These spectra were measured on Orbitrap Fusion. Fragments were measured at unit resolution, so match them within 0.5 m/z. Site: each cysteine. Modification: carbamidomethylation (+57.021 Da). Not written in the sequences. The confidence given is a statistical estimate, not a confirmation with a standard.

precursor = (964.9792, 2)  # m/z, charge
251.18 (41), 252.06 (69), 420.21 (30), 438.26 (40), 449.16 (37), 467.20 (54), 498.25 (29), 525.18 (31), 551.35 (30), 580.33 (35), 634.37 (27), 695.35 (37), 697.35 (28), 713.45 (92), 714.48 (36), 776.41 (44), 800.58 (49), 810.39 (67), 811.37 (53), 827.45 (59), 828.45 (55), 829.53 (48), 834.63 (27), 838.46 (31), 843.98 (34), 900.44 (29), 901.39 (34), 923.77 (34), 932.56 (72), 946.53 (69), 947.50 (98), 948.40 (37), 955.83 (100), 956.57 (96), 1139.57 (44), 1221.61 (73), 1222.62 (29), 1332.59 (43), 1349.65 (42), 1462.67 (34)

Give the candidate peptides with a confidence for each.
ELSHLQSENDAAK[Label:13C(6)15N(2)]DEVK[Label:13C(6)15N(2)], probability 99%

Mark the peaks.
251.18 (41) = unassigned, 252.06 (69) = unassigned, 420.21 (30) = unassigned, 438.26 (40) = unassigned, 449.16 (37) = b4-H2O, 467.20 (54) = b4, 498.25 (29) = y4, 525.18 (31) = unassigned, 551.35 (30) = unassigned, 580.33 (35) = b5, 634.37 (27) = y5, 695.35 (37) = unassigned, 697.35 (28) = unassigned, 713.45 (92) = unassigned, 714.48 (36) = unassigned, 776.41 (44) = y7, 800.58 (49) = y14(2+), 810.39 (67) = unassigned, 811.37 (53) = unassigned, 827.45 (59) = unassigned, 828.45 (55) = unassigned, 829.53 (48) = unassigned, 834.63 (27) = unassigned, 838.46 (31) = b15(2+), 843.98 (34) = y15(2+), 900.44 (29) = y16(2+), 901.39 (34) = unassigned, 923.77 (34) = unassigned, 932.56 (72) = unassigned, 946.53 (69) = unassigned, 947.50 (98) = unassigned, 948.40 (37) = unassigned, 955.83 (100) = precursor-H2O(2+), 956.57 (96) = unassigned, 1139.57 (44) = unassigned, 1221.61 (73) = y11, 1222.62 (29) = y11 13C, 1332.59 (43) = unassigned, 1349.65 (42) = y12, 1462.67 (34) = y13